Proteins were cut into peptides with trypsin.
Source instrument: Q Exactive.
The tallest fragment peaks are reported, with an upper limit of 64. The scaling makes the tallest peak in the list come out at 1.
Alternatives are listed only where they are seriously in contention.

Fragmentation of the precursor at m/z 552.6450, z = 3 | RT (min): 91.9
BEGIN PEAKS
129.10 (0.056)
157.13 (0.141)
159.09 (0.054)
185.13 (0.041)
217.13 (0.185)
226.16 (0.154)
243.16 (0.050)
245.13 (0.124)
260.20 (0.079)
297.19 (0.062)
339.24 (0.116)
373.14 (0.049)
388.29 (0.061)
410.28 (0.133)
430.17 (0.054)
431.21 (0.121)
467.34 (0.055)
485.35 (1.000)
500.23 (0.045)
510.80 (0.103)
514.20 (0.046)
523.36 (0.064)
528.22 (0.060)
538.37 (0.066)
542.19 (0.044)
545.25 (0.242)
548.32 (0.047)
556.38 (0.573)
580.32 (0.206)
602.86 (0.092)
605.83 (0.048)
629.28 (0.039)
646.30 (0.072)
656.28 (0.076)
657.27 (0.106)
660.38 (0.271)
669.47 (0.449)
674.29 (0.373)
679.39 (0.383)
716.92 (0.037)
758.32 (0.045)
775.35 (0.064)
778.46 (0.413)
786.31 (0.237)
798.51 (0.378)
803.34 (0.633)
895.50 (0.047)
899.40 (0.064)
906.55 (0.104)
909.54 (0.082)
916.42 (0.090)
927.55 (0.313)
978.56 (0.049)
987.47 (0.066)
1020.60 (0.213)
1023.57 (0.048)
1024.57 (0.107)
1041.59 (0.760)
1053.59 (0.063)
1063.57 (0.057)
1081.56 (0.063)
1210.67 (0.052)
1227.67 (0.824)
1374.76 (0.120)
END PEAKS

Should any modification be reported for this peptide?
None to report.

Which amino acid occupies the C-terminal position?
Lysine, symbol K.

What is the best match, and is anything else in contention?
ALPFWNEEIAPKIK
Posterior probability: 0.99

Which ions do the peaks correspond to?
129.10 -> y1-H2O; 157.13 -> a2; 159.09 -> immonium W; 185.13 -> b2; 217.13 -> int. PF-CO; 226.16 -> int. PK; 245.13 -> int. PF; 260.20 -> y2; 297.19 -> int. APK; 339.24 -> int. PKI; 373.14 -> int. NEE; 388.29 -> y3; 410.28 -> int. IAPK; 430.17 -> int. WNE; 431.21 -> int. PFW; 467.34 -> y4-H2O; 485.35 -> y4; 545.25 -> int. PFWN; 556.38 -> y5; 605.83 -> y10-NH3²⁺; 669.47 -> y6; 674.29 -> int. PFWNE; 798.51 -> y7; 803.34 -> int. PFWNEE; 909.54 -> y8-H2O; 927.55 -> y8; 987.47 -> b8; 1024.57 -> y9-NH3; 1041.59 -> y9; 1227.67 -> y10

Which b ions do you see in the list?
b2 and b8.